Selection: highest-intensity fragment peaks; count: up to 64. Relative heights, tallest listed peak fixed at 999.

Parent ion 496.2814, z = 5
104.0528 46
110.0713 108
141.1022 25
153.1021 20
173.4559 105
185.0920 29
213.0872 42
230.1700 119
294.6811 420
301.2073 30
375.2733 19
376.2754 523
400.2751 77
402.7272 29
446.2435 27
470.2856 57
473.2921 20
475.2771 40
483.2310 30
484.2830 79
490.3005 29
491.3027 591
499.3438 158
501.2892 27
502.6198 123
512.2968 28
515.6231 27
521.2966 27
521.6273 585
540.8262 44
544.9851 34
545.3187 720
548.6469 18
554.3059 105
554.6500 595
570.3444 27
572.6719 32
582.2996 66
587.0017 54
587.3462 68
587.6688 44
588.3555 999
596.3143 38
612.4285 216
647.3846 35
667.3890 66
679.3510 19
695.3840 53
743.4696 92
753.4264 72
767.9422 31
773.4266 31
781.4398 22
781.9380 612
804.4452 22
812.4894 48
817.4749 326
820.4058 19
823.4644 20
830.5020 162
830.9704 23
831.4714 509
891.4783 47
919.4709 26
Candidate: (tmt)-AVVLMSHLGRPDGVPMPDK(tmt), secure
Modifications: a TMT 6/10/11-plex tag on the N-terminus and a TMT 6/10/11-plex tag on K19 | Mass error: +0.2 ppm | Intensity explained: 74% | Backbone bonds with an ion: 16 of 18 | Stretches of unproven order: G9-R10, P11-D12
Interpreted peaks: imm M = 104.0528, imm H = 110.0713, internal-PD-CO = 185.0920, internal-PD = 213.0872, intact tag = 230.1700, y3^2 = 294.6811, b1 = 301.2073, y1 = 376.2754, b2 = 400.2751, y2-H2O = 473.2921, b7-H2O^2 = 475.2771, b7^2 = 484.2830, y2 = 491.3027, b3 = 499.3438, b12^3 = 502.6198, b13^3 = 521.6273, b8^2 = 540.8262, b14^3 = 554.6500, y3-H2O = 570.3444, b15^3 = 587.0017, y3 = 588.3555, b4 = 612.4285, b10^2 = 647.3846, b5 = 743.4696, b12^2 = 753.4264, b13-NH3^2 = 773.4266, b13^2 = 781.9380, b6-H2O = 812.4894, b6 = 830.5020, b14^2 = 831.4714

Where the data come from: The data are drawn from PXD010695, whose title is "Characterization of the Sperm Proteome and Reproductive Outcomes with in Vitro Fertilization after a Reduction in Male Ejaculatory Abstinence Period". Sample species: Homo sapiens. The protein sample was treated with trypsin for digestion. Fragmentation was carried out by HCD, with Orbitrap Fusion as the instrument.